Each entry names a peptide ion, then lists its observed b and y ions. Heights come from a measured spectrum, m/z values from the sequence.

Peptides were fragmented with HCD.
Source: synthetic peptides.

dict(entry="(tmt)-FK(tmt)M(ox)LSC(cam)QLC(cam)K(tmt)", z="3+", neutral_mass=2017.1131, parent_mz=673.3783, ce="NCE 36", mz=[268.657, 325.199, 367.752, 376.276, 377.239, 441.270, 497.812, 536.306, 541.328, 621.343, 649.390, 685.372, 734.497, 741.914, 777.449, 821.448, 937.480, 1024.512, 1137.596, 1369.737, 1641.889], RelativeIntensity=[40, 20, 200, 519, 160, 90, 110, 999, 100, 110, 639, 240, 70, 100, 340, 100, 360, 420, 130, 30, 140], assignment=["y_2^2+", "y_3^2+", "b_2^2+", "y_1", "b_1", "b_3^2+", "b_4^2+", "y_2", "b_5^2+", "b_6^2+", "y_3", "b_7^2+", "b_2", "b_8^2+", "y_4", "y_9^2+", "y_5", "y_6", "y_7", "b_7", "y_9"])

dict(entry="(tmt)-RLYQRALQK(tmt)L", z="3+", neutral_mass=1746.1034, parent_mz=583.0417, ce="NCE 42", mz=[132.102, 193.639, 386.271, 395.742, 473.793, 489.360, 543.353, 565.853, 617.418, 624.885, 629.883, 662.419, 681.427, 790.477, 801.540, 1258.758], RelativeIntensity=[106, 170, 553, 106, 404, 914, 213, 213, 999, 425, 255, 191, 595, 191, 531, 149], assignment=["y_1", "b_1^2+", "b_1", "b_4^2+", "b_5^2+", "y_2", "y_7^2+", "b_7^2+", "y_3", "y_8^2+", "b_8^2+", "b_3", "y_9^2+", "b_4", "y_5", "b_8"])

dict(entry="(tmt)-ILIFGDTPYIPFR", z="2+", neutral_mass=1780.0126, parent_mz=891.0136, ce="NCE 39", mz=[175.119, 322.187, 343.254, 419.240, 447.248, 456.338, 532.324, 569.422, 695.388, 716.491, 773.512, 792.440, 888.539, 893.488, 989.587, 1008.515, 1065.536, 1086.640, 1212.605, 1249.703, 1325.689, 1362.787, 1438.773, 1606.908], RelativeIntensity=[280, 20, 999, 400, 20, 979, 70, 480, 20, 130, 60, 190, 360, 839, 170, 40, 110, 20, 230, 60, 160, 20, 200, 10], assignment=["y_1", "y_2", "b_1", "y_3", "y_7^2+", "b_2", "y_4", "b_3", "y_5", "b_4", "b_5", "y_6", "b_6", "y_7", "b_7", "y_8", "y_9", "b_8", "y_10", "b_9", "y_11", "b_10", "y_12", "b_12"])

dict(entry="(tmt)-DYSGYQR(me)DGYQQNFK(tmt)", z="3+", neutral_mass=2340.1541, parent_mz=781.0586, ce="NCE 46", mz=[345.197, 376.276, 508.260, 523.344, 595.292, 614.793, 637.387, 652.314, 765.446, 815.377, 893.504, 917.458, 943.436, 983.450, 1113.589], RelativeIntensity=[999, 430, 250, 210, 250, 50, 120, 509, 50, 220, 20, 20, 120, 20, 30], assignment=["b_1", "y_1", "b_2", "y_2", "b_3", "b_8^2+", "y_3", "b_4", "y_4", "b_5", "y_5", "y_13^2+", "b_6", "b_14^2+", "y_7"])

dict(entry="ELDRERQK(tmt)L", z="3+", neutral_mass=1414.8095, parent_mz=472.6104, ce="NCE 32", mz=[132.102, 387.263, 400.206, 451.785, 489.360, 514.262, 617.418], RelativeIntensity=[333, 999, 500, 666, 833, 333, 666], assignment=["y_1", "y_4^2+", "b_6^2+", "y_5^2+", "y_2", "b_4", "y_3"])